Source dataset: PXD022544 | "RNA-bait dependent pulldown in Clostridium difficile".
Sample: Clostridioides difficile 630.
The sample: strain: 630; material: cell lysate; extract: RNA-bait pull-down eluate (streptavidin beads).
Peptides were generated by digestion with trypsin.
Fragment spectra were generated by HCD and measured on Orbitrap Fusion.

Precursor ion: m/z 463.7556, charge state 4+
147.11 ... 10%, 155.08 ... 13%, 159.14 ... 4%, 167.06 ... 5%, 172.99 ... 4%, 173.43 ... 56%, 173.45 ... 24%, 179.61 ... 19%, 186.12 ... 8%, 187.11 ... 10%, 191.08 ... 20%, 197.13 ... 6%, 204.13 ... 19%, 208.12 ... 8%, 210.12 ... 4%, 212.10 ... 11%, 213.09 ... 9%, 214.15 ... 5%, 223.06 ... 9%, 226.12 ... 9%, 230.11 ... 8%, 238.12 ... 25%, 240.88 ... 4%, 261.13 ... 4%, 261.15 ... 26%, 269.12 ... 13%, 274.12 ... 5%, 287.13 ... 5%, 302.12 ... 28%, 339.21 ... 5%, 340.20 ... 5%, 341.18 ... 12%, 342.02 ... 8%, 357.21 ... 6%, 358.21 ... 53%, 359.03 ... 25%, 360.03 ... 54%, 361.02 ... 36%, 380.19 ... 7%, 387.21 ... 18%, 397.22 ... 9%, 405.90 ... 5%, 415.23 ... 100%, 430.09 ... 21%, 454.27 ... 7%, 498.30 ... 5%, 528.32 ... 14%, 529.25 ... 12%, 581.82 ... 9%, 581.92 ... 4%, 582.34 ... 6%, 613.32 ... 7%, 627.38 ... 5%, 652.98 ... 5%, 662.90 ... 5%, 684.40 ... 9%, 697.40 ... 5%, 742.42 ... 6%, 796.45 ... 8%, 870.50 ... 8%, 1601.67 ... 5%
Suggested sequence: [Acetyl]-MQINPDKIKDVIGPGGK, 90%
Molecular formula: C81H138N22O25S
Monoisotopic mass: 1850.9924 Da
Share of listed intensity explained: 50%
Cleavages seen: 11 of 16
Protein match: Polyribonucleotide nucleotidyltransferase (pnp, Q18BI4)
Position in protein: 560-576
Taxon: Clostridioides difficile
Precursor neutral mass: 1850.993 Da
Assignments: {"y1": 147.11, "y2": 204.13, "y3": 261.15, "y4": 358.21, "y4^2": 179.61, "y5": 415.23, "y5^2": 208.12, "y6": 528.32, "y7": 627.38, "y8": 742.42, "y9": 870.50, "b2": 302.12, "b4": 529.25, "b10^2": 613.32, "y2-H2O": 186.12, "y2-NH3": 187.11, "y4-H2O": 340.20, "y4-NH3": 341.18, "a2": 274.12, "a3": 387.21, "int GP": 155.08, "int NP": 212.10, "int PD": 213.09, "int GPGG": 269.12, "int DKI": 357.21, "int PDKI": 454.27}